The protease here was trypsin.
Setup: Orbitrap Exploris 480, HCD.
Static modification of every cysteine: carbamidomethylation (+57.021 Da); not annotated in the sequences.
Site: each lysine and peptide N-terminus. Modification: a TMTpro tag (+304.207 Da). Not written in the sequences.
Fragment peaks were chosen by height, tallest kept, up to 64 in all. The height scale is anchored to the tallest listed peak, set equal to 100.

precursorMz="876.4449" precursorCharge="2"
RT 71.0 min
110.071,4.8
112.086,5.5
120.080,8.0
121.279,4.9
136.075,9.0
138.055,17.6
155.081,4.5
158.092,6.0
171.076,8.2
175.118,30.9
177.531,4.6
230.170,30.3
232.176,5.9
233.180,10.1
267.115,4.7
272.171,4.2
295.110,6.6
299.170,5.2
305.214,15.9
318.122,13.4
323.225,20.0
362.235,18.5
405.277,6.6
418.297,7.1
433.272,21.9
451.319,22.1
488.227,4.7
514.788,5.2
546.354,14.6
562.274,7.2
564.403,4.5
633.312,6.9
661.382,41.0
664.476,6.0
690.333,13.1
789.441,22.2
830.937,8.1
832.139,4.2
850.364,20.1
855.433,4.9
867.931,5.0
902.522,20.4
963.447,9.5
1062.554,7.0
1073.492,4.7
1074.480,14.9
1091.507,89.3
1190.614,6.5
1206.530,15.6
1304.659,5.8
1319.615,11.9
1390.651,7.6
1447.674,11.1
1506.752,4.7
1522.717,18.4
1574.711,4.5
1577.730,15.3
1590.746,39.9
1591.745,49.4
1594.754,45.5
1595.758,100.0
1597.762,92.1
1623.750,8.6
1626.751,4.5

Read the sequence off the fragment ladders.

The precursor at m/z 876.4449 with charge 2+ has a neutral mass of 1750.875 Da.

y series, read from the C-terminus, starting from water plus a proton (19.018):
y1 175.118: +156.100 = R
y? 562.274: +387.156 = an unresolved gap
y? 633.312: +71.038 = A
y? 690.333: +57.021 = G
y? 850.364: +160.031 = C(+57.02)
y? 963.447: +113.083 = L/I
y? 1091.507: +128.060 = Q
y? 1206.530: +115.023 = D
y? 1319.615: +113.085 = L/I
y? 1390.651: +71.036 = A
The whole peptide (MH+) lies 361.23 above the last y ion, matching G with the terminal +304.21

b ions: N-terminus first, starting mass one proton (1.007):
b1 362.235: +361.228 = G with the terminal +304.21
b2 433.272: +71.037 = A
b3 546.354: +113.082 = L/I
b4 661.382: +115.028 = D
b5 789.441: +128.059 = Q
b6 902.522: +113.081 = L/I
b7 1062.554: +160.032 = C(+57.02)
b? 1190.614: +128.060 = a gap that could be Q, or A + G
b? 1304.659: +114.045 = a gap consistent with N, or G + G
Gap from the last b ion to MH+ - H2O: 429.21 = an unresolved gap

Joining the ladders at b 1304.659 and y 175.118: 273.11 = a gap that could be C(+57.02) + L/I, or S + W

Reading, N- to C-terminus: GALDQLCGA<gap 114.045><gap 273.11>R (unresolved stretches are given as masses). Any L could be I.

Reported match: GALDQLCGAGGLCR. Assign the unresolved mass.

114.045 Da is GG, whose residues add up to 114.043.
273.11 Da is LC(+57.02), whose residues add up to 273.115.
Total: 1750.878 Da calculated, 1750.875 Da from the precursor.

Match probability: 0.99
Peaks accounted for:
| m/z | ion |
|---|---|
| 1091.507 | y10 |
| 661.382 | b4 |
| 175.118 | y1 |
| 789.441 | b5 |
| 433.272 | b2 |
| 902.522 | b6 |
| 850.364 | y8 |
| 362.235 | b1 |
| 305.214 | tag ion |
| 1206.530 | y11 |
| 1074.480 | y10-NH3 |
| 546.354 | b3 |
| 318.122 | y2-NH3 |
| 690.333 | y7 |
| 1319.615 | y12 |
| 963.447 | y9 |
| 1390.651 | y13 |
| 562.274 | y5 |
| 1062.554 | b7 |
| 633.312 | y6 |
| 405.277 | a2 |
| 1190.614 | b9 |
| 158.092 | y1-NH3 |
| 1304.659 | b11 |
| 112.086 | imm. R-NH3 |
| 299.170 | int. AGGL |
| 867.931 | p-NH3²⁺ |
| 488.227 | y4-NH3 |